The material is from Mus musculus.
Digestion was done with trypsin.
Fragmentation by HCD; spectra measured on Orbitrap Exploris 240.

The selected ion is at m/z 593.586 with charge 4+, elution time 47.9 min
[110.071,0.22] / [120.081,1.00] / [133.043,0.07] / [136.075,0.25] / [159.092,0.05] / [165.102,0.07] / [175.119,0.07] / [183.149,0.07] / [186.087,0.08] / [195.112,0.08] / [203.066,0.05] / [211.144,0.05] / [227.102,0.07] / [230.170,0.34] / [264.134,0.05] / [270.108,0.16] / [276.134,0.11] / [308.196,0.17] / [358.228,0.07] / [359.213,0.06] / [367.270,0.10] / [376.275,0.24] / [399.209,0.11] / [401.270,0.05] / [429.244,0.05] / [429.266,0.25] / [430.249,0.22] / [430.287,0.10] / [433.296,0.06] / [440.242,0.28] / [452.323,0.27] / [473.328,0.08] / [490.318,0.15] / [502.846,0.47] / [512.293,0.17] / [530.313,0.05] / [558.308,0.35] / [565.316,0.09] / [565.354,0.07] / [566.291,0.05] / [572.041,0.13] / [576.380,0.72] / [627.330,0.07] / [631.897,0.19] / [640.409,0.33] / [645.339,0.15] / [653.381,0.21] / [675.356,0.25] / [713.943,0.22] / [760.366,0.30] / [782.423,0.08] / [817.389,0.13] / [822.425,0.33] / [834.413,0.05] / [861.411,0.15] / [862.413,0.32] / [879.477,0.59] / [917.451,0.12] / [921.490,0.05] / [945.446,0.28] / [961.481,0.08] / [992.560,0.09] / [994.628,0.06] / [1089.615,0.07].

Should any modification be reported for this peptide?
Yep: a TMT 6/10/11-plex tag on the N-terminus, a TMT 6/10/11-plex tag on K15 and a TMT 6/10/11-plex tag on K16.

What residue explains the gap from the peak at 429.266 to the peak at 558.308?
They sit 129.042 apart, and that matches glutamate (E) (residue mass 129.043).

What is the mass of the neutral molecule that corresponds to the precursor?
In daltons, 2370.315, from (m/z − 1.00728) × 4.

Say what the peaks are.
  376.28 y1
  367.27 y2^2+
  452.32 y4^2+
  502.85 y5^2+
  576.38 y6^2+
  640.41 y7^2+
  713.94 y8^2+
  358.23 b2
  429.27 b3
  558.31 b4
  645.34 b5
  760.37 b6
  817.39 b7
  945.45 b8
  631.90 y7-17^2+
  627.33 b5-18
  401.27 a3
  530.31 a4
  917.45 a8
  186.09 int(GQ)
  203.07 int(SD)
  276.13 int(QF)
  120.08 imm F
  230.17 tag ion

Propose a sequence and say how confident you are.
[TMT6plex]-AGAESDGQFQFTGIK[TMT6plex]K[TMT6plex], probability 99%